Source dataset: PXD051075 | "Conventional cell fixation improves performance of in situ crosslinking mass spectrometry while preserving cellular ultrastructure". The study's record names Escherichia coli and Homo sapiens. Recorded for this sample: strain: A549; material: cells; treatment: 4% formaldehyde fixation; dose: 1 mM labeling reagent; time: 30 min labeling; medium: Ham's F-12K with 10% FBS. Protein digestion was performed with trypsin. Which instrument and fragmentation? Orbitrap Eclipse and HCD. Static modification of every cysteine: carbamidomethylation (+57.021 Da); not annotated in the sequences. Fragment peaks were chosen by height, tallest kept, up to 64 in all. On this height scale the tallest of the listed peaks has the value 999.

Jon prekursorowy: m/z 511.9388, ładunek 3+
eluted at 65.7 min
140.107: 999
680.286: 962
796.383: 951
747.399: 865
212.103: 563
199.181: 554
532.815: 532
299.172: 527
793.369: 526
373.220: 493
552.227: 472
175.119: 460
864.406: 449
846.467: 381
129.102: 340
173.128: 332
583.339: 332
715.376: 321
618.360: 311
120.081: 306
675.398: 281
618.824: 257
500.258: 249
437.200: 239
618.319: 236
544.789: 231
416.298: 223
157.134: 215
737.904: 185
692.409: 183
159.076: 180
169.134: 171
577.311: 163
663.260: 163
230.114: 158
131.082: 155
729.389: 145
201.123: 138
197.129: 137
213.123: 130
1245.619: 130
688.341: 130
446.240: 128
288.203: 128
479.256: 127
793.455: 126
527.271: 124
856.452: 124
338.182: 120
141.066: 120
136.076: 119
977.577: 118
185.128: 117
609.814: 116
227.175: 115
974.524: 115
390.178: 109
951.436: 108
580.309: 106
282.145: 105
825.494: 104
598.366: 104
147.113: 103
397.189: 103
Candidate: NK[Propionyl]FNQVESDKLR, 0.90
Modified residues: propionylation on K2; Chemical formula: C66H108N20O22; Calculated monoisotopic mass: 1532.7947 Da; Matched intensity: 28%; Backbone bonds with an ion: 9 of 11; From protein: Polypeptide N-acetylgalactosaminyltransferase 2 (GALNT2, Q10471); Location: 102-113; Measured neutral mass: 1532.795 Da
Matched peaks:
140.107: 999 "unassigned"
680.286: 962 "unassigned"
796.383: 951 "unassigned"
747.399: 865 "y6"
212.103: 563 "unassigned"
199.181: 554 "unassigned"
532.815: 532 "unassigned"
299.172: 527 "b2"
793.369: 526 "unassigned"
373.220: 493 "unassigned"
552.227: 472 "unassigned"
175.119: 460 "y1"
864.406: 449 "unassigned"
846.467: 381 "y7"
129.102: 340 "unassigned"
173.128: 332 "unassigned"
583.339: 332 "unassigned"
715.376: 321 "unassigned"
618.360: 311 "y5"
120.081: 306 "Imm-F"
675.398: 281 "unassigned"
618.824: 257 "y10^2 iso1"
500.258: 249 "unassigned"
437.200: 239 "unassigned"
618.319: 236 "y10^2"
544.789: 231 "y9^2"
416.298: 223 "y3"
157.134: 215 "unassigned"
737.904: 185 "unassigned"
692.409: 183 "unassigned"
159.076: 180 "unassigned"
169.134: 171 "unassigned"
577.311: 163 "unassigned"
663.260: 163 "unassigned"
230.114: 158 "unassigned"
131.082: 155 "unassigned"
729.389: 145 "y6-18"
201.123: 138 "unassigned"
197.129: 137 "unassigned"
213.123: 130 "unassigned"
1245.619: 130 "unassigned"
688.341: 130 "b5"
446.240: 128 "b3"
288.203: 128 "y2"
479.256: 127 "y8-17^2"
793.455: 126 "unassigned"
527.271: 124 "unassigned"
856.452: 124 "unassigned"
338.182: 120 "unassigned"
141.066: 120 "unassigned"
136.076: 119 "unassigned"
977.577: 118 "unassigned"
185.128: 117 "unassigned"
609.814: 116 "y10-17^2"
227.175: 115 "unassigned"
974.524: 115 "y8"
390.178: 109 "int. FNQ"
951.436: 108 "unassigned"
580.309: 106 "unassigned"
282.145: 105 "b2-17"
825.494: 104 "unassigned"
598.366: 104 "unassigned"
147.113: 103 "unassigned"
397.189: 103 "unassigned"